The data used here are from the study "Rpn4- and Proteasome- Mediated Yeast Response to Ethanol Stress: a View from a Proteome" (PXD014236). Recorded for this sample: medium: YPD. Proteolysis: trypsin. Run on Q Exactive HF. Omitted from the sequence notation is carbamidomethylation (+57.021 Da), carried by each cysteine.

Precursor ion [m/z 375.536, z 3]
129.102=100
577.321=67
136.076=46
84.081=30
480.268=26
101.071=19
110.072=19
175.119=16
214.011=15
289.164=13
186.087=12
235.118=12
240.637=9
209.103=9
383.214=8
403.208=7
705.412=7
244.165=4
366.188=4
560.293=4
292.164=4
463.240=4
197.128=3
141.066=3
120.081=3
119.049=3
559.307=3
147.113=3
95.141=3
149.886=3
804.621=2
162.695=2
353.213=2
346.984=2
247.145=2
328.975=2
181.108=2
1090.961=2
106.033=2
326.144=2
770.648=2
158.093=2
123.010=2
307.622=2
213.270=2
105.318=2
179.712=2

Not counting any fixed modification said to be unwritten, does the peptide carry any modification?
Negative.

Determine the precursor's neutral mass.
A neutral mass of 1123.586 Da follows from (m/z − 1.00728) × 3.

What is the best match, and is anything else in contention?
AGGAYKPPHAR
Est. probability: 99%

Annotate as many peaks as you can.
577.321  y_5
136.076  Y immonium
84.081  K-17 immonium
480.268  y_4
101.071  a_2
110.072  H immonium
175.119  y_1
289.164  y_5^2
186.087  b_3
235.118  internal PH
240.637  y_4^2
209.103  internal HA
383.214  y_3
403.208  internal PPHA
705.412  y_6
366.188  y_3-17
560.293  y_5-17
292.164  internal YK
463.240  y_4-17
353.213  y_6^2
181.108  internal HA-28
158.093  a_3

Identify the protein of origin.
Eukaryotic translation initiation factor 2A (YGR054W, P53235), residues 504 to 514.

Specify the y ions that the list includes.
y1, y3, y4, y5 and y6.